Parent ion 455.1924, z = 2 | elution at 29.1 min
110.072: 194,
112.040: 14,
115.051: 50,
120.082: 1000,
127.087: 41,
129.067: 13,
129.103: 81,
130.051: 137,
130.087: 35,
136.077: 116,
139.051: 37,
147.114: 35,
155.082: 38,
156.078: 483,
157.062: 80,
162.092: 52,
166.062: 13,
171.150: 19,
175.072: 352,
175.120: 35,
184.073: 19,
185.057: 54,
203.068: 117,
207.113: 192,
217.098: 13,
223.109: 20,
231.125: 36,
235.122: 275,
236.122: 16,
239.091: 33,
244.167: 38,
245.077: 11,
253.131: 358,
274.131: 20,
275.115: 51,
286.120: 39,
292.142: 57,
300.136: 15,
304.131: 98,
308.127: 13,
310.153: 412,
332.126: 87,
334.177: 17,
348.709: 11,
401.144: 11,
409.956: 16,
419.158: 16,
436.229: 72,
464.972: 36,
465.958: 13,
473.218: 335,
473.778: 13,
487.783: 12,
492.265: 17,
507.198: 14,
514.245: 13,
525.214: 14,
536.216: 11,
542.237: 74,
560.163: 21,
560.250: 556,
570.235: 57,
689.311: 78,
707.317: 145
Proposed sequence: DSFSYGPH, 0.99
Modifications: none | Monoisotopic mass: 908.3664 Da | Precursor error: +4.2 ppm | Cleavages seen: 6 of 7 | Source protein: Keratocan (KERA, O60938) | Species: Homo sapiens | Precursor neutral mass: 908.370 Da
Peak identities: 156.078 (y1+ +H), 253.131 (y2+ +P), 310.153 (y3+ +G), 473.218 (y4+ +Y), 560.250 (y5+ +S), 707.317 (y6+ +F), 203.068 (b2+ +DS), 235.122 (y2-H2O+), 292.142 (y3-H2O+), 542.237 (y5-H2O+), 689.311 (y6-H2O+), 185.057 (b2-H2O+), 332.126 (b3-H2O+), 419.158 (b4-H2O+), 175.072 (a2+), 127.087 (internal GP-CO), 155.082 (internal GP), 308.127 (internal SYG), 110.072 (imm. H), 120.082 (imm. F), 136.077 (imm. Y)

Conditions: The sample was taken from Homo sapiens. These are HCD spectra.